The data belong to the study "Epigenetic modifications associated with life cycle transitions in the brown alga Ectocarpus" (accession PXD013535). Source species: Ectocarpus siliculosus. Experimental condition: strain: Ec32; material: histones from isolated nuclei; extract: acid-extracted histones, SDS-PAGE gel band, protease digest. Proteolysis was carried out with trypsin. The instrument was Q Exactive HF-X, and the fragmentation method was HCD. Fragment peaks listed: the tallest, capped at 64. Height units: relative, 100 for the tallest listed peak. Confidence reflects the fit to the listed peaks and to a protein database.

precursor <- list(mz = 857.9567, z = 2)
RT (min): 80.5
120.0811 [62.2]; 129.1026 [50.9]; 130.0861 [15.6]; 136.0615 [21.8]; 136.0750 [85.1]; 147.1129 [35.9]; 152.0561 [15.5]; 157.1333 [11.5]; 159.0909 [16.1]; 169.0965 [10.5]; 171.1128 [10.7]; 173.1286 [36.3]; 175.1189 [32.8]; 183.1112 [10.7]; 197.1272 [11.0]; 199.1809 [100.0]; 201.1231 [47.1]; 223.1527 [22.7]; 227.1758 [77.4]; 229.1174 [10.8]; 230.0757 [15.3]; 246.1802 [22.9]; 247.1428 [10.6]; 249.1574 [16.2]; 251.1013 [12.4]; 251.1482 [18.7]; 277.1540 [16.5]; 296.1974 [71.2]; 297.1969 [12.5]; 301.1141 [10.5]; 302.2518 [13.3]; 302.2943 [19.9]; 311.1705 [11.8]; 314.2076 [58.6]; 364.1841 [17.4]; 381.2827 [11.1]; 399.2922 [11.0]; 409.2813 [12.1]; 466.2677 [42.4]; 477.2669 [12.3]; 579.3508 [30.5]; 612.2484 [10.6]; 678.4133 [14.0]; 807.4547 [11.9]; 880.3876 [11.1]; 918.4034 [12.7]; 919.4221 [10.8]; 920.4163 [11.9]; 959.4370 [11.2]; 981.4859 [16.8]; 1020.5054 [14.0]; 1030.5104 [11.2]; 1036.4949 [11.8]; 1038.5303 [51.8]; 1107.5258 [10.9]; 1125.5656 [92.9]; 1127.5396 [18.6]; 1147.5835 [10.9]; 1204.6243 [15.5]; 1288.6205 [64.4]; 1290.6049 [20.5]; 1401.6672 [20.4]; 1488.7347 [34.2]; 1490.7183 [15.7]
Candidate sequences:
- LLSLYSGC[+71.0371]EVLGYVK, likely, 75%
Neutral mass: 1713.899 Da
Assigned peaks: {"y1-18": 129.1026, "y1-17": 130.0861, "immonium Y": 136.0750, "y1": 147.1129, "internal-LG": 171.1128, "internal-LS-28": 173.1286, "internal-LS-18": 183.1112, "a2": 199.1809, "internal-LS": 201.1231, "b2": 227.1758, "internal-EV": 229.1174, "y2": 246.1802, "internal-YS": 251.1013, "internal-LY": 277.1540, "b3-18": 296.1974, "b3": 314.2076, "internal-SLY": 364.1841, "b4-18": 409.2813, "y4": 466.2677, "y5": 579.3508, "y6": 678.4133, "y7": 807.4547, "y9-18": 1020.5054, "y9": 1038.5303, "y10": 1125.5656, "y11": 1288.6205, "y13": 1488.7347}